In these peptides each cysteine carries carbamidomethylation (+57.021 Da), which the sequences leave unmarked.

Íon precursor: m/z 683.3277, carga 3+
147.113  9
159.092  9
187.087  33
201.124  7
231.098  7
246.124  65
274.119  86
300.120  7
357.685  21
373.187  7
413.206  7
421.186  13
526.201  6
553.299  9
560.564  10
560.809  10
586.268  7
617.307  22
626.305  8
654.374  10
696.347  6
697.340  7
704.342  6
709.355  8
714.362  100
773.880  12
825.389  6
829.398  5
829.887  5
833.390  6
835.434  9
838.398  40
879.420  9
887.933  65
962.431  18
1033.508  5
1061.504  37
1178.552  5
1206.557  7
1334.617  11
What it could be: {"SWVEENRASFQPPVCNK": "99%"}
Intensity explained: 71% | Backbone bonds with an ion: 9 of 16 | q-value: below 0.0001 | Organism: Mus musculus
Fragment ions:
- y1, 147.113
- y3, 421.186
- y5, 617.307
- y6, 714.362
- y6^2+, 357.685
- y12^2+, 709.355
- y13^2+, 773.880
- y14^2+, 838.398
- y15^2+, 887.933
- b2, 274.119
- b3, 373.187
- b10, 1206.557
- b11, 1334.617
- y6-17, 697.340
- y7-17, 825.389
- y7-17^2+, 413.206
- y14-18^2+, 829.398
- y14-17^2+, 829.887
- y15-17^2+, 879.420
- a2, 246.124
- imm(W), 159.092

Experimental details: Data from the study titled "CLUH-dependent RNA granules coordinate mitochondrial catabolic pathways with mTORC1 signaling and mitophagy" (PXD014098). The sample was taken from Mus musculus. Conditions of this sample: material: primary hepatocytes; genotype: liver-specific Cluh knockout. Cleaved with trypsin. Spectra from Q Exactive, fragmentation method HCD.